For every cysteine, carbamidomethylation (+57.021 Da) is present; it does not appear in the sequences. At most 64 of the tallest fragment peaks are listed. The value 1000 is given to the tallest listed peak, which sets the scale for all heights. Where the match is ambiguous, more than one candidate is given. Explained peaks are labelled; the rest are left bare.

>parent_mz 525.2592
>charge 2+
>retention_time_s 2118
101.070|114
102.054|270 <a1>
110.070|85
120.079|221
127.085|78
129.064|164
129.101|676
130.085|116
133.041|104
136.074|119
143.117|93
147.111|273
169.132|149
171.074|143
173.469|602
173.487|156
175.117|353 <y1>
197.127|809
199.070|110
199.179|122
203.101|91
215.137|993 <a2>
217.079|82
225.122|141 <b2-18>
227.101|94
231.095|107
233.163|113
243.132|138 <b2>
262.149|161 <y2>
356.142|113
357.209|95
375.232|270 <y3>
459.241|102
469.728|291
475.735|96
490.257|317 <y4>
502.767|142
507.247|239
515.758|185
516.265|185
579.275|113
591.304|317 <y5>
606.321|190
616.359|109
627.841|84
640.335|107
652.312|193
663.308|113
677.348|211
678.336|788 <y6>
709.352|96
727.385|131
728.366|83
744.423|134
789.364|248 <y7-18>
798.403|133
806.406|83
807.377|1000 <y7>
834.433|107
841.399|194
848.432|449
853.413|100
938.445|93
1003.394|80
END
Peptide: EIESTDLSR
Reliability: 99%
Other contenders: n/a
Mods: none | Formula: C42H72N12O19 | Calculated monoisotopic mass: 1048.5037 Da | Precursor mass error: +0.2 ppm | Matched intensity: 36% | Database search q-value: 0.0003 | Protein: Type I cytoskeletal 47 kDa-like isoform X1 (ROHU_037179, A0A498M162) | Location: 298-306 | Precursor neutral mass: 1048.504 Da

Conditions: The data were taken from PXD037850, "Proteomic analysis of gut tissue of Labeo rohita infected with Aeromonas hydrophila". Sample species: Labeo rohita. Experimental condition: material: intestine tissue; treatment: vehicle (PBS injection); time: 48 hours post infection. Protein cleavage by trypsin. Peptides were fragmented with HCD and the spectra were recorded on Orbitrap Fusion.